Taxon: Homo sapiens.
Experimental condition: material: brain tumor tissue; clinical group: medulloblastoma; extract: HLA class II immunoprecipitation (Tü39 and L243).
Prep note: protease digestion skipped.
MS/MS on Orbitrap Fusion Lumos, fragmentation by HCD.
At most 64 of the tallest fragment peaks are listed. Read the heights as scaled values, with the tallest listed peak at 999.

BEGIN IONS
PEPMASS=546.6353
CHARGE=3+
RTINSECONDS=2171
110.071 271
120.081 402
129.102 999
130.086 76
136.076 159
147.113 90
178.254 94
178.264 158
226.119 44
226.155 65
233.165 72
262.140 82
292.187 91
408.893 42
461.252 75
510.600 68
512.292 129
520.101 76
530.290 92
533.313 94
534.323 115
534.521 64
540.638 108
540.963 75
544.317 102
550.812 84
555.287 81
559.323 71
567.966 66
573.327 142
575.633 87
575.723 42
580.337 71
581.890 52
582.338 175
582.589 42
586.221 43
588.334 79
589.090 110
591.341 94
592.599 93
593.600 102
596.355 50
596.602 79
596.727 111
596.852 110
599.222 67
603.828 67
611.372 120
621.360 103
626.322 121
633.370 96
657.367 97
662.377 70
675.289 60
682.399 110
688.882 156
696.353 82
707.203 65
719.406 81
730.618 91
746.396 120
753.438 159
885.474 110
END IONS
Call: GARNIVAAMKAHGVDK, confident
Modifications: none
Elemental formula: C69H120N24O20S
Calculated mass: 1636.8831 Da
Explained intensity: 39%
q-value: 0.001
Protein match: Flavin reductase (NADPH) (BLVRB, P30043)
Protein positions: 90-105
Taxon: Homo sapiens
Neutral mass: 1636.884 Da
Stretches of unproven order: G1-I5, M9-K10, H12-V14
Peaks accounted for:
  110.071 immonium H
  129.102 y1-H2O
  130.086 y1-NH3
  147.113 y1
  262.140 y2
  512.292 b5
  540.638 precursor-H2O^3+
  540.963 precursor-NH3^3+
  555.287 y5
  611.372 b6
  626.322 y6
  682.399 b7
  688.882 b14^2+
  746.396 b15^2+
  753.438 b8
  885.474 y8